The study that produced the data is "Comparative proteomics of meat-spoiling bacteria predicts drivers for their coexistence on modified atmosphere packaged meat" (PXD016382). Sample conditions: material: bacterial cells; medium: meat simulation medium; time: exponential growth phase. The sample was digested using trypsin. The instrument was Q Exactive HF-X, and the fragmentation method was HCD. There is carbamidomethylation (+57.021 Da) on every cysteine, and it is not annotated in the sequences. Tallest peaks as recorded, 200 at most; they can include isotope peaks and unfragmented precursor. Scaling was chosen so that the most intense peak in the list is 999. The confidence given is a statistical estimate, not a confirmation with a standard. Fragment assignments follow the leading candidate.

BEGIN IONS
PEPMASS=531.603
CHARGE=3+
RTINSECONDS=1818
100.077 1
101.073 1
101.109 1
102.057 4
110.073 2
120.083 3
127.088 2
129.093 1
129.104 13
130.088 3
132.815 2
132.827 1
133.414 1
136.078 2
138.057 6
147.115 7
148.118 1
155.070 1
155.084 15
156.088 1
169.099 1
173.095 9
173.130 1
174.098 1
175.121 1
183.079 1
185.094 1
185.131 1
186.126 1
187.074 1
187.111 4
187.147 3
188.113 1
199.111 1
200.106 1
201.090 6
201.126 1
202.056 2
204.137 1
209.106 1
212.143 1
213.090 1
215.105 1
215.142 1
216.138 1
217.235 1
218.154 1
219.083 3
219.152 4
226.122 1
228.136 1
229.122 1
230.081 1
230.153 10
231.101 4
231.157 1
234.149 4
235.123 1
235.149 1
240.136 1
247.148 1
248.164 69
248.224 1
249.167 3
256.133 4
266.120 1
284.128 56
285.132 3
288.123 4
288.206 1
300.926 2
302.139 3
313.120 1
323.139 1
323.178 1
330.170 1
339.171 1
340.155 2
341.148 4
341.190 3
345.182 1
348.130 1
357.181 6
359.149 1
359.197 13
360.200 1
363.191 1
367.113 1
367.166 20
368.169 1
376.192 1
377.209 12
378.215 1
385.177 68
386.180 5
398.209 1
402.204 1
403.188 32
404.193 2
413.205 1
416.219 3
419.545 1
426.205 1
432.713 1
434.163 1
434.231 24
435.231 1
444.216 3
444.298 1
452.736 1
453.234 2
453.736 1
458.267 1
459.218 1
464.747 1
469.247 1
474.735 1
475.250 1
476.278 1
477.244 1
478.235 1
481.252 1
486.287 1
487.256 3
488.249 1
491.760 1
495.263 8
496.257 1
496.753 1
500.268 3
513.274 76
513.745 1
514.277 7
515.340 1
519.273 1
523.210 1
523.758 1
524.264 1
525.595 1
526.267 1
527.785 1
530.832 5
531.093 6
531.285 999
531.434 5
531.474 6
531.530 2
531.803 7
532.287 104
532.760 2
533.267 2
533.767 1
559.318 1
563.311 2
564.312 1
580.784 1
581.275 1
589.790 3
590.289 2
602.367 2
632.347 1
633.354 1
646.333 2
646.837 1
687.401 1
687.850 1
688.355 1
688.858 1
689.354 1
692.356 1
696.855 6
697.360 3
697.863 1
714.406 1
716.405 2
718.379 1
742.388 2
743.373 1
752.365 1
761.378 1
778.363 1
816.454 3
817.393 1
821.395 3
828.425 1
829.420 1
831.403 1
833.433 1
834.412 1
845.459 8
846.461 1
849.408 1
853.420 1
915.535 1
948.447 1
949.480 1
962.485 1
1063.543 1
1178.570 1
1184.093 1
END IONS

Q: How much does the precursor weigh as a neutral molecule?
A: 1591.787 Da. Working: subtract the proton mass 1.00728 from the m/z, then multiply by 3.

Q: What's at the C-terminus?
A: Lysine, written K.

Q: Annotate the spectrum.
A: 147.115 y1, 234.149 y2, 363.191 y3, 476.278 y4, 563.311 y5, 692.356 y6, 821.395 y7, 475.250 y8++, 1063.543 y9, 1178.570 y10, 589.790 y10++, 646.333 y11++, 696.855 y12++, 761.378 y13++, 201.090 b2, 302.139 b3, 129.104 y1-H2O, 130.088 y1-NH3, 216.138 y2-H2O, 345.182 y3-H2O, 458.267 y4-H2O, 523.758 y9-NH3++, 580.784 y10-H2O++, 581.275 y10-NH3++, 687.850 y12-H2O++, 183.079 b2-H2O, 284.128 b3-H2O, 173.095 a2, 525.595 p-H2O+++, 101.109 immonium K, 102.057 immonium E, 148.118 y1 isotope, 174.098 a2 isotope, 285.132 b3-H2O isotope, 524.264 y9-NH3++ isotope, 564.312 y5 isotope, 590.289 y10++ isotope, 646.837 y11++ isotope, 688.355 y12-H2O++ isotope, 688.858 y12-H2O++ 2nd isotope, 689.354 y12-H2O++ 3rd isotope, 697.360 y12++ isotope, 697.863 y12++ 2nd isotope

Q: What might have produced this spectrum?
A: AETLDNKEESLESK
ID confidence: 0.99
Other contenders: none found
Probably mixed in: AM[Oxidation]ENSAGVLR [z=2] - 175.121 y1, 219.083 b2, 288.206 y2, 348.130 b3, 444.298 y4, 515.340 y5, 602.367 y6, 845.459 y8